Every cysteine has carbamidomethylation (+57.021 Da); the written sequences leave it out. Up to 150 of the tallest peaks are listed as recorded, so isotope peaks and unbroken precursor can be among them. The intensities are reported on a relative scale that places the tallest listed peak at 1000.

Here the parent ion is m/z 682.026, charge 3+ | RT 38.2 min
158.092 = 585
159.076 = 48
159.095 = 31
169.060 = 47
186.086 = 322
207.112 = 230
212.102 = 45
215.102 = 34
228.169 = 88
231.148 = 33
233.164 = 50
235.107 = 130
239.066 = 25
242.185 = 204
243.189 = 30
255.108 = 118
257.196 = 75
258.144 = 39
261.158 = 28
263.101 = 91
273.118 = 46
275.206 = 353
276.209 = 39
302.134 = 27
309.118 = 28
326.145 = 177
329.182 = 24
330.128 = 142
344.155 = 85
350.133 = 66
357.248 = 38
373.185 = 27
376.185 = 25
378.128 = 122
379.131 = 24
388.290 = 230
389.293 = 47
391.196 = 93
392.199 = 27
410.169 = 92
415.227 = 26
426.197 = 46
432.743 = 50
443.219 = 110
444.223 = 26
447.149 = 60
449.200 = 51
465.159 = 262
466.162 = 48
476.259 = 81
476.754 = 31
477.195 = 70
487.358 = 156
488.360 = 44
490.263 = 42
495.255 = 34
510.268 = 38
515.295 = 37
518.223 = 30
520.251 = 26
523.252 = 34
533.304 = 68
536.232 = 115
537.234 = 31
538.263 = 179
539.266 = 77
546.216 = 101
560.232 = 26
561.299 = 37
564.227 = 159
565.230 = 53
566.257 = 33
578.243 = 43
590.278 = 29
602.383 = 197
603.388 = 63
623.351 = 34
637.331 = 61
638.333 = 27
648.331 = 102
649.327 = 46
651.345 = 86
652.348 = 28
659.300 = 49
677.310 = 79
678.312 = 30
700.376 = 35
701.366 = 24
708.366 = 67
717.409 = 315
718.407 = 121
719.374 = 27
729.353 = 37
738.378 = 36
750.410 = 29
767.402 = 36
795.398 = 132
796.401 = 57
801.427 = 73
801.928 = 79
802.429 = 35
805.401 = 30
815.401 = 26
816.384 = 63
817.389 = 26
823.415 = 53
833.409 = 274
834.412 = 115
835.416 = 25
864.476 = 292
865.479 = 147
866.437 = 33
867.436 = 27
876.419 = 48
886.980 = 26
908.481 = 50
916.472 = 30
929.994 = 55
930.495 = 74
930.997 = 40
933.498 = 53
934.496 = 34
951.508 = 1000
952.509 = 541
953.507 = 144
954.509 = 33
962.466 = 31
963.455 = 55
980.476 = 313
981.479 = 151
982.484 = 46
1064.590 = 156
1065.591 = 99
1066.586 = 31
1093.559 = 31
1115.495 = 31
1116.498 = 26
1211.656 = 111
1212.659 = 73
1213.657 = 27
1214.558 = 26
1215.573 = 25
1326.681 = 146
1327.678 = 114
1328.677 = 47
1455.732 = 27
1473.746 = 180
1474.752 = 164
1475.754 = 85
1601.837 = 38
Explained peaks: 275.206: y2, 388.290: y3, 487.358: y4, 602.383: y5, 717.409: y6, 864.476: y7, 432.743: y7++, 951.508: y8, 476.259: y8++, 1064.590: y9, 1211.656: y10, 1326.681: y11, 1473.746: y12, 1601.837: y13, 801.427: y13++, 929.994: y16++, 186.086: b2, 273.118: b3, 344.155: b4, 443.219: b5, 833.409: b8, 980.476: b9, 1093.559: b10, 257.196: y2-H2O, 933.498: y8-H2O, 1455.732: y12-H2O, 169.060: b2-NH3, 255.108: b3-H2O, 326.145: b4-H2O, 426.197: b5-NH3, 700.376: b7-H2O, 701.366: b7-NH3, 815.401: b8-H2O, 816.384: b8-NH3, 962.466: b9-H2O, 963.455: b9-NH3, 876.419: b16-H2O++, 158.092: a2, 415.227: a5, 159.076: internal AS, 207.112: internal SF-CO, 215.102: internal DV, 228.169: internal VK, 233.164: internal FI-CO, 235.107: internal SF, 242.185: internal LK, 258.144: internal SAV, 261.158: internal FI, 263.101: internal FD, 329.182: internal ASAV, 330.128: internal DDV, 350.133: internal SFD, 376.185: internal DFI, 378.128: internal FDD, 391.196: internal KFD, 410.169: internal FDF, 465.159: internal SFDD, 477.195: internal FDDV, 490.263: internal VKFD, 495.255: internal FISF, 523.252: internal FDFI, 538.263: internal KFDF, 159.095: a2 iso1, 243.189: internal LK iso1, 276.209: y2 iso1, 379.131: internal FDD iso1, 389.293: y3 iso1, 392.199: internal KFD iso1, 444.223: b5 iso1, 466.162: internal SFDD iso1, 488.360: y4 iso1, 539.266: internal KFDF iso1, 603.388: y5 iso1, 718.407: y6 iso1, 801.928: y13++ iso1, 802.429: y13++ iso2, 817.389: b8-NH3 iso1, 834.412: b8 iso1, 835.416: b8 iso2, 865.479: y7 iso1, 930.495: y16++ iso1, 930.997: y16++ iso2, 934.496: y8-H2O iso1, 952.509: y8 iso1, 953.507: y8 iso2, 954.509: y8 iso3, 981.479: b9 iso1, 982.484: b9 iso2, 1065.591: y9 iso1, 1066.586: y9 iso2, 1212.659: y10 iso1, 1213.657: y10 iso2, 1327.678: y11 iso1, 1328.677: y11 iso2, 1474.752: y12 iso1, 1475.754: y12 iso2
Top hit: NASAVKFDFISFDDVLKK
Chance of being right: 0.99
PTMs: none; Monoisotopic mass: 2043.0677 Da; Matched intensity: 81%; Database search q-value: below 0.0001; Organism: Flavobacterium johnsoniae; Observed mass: 2043.056 Da; Order not shown by the fragments: N1-A2

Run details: Source organism: Flavobacterium johnsoniae UW101. Experimental condition: strain: UW101; material: soluble fraction; extract: SDS-PAGE gel bands, trypsin digest. Protease used: trypsin. For these measurements the instrument was Orbitrap Fusion Lumos.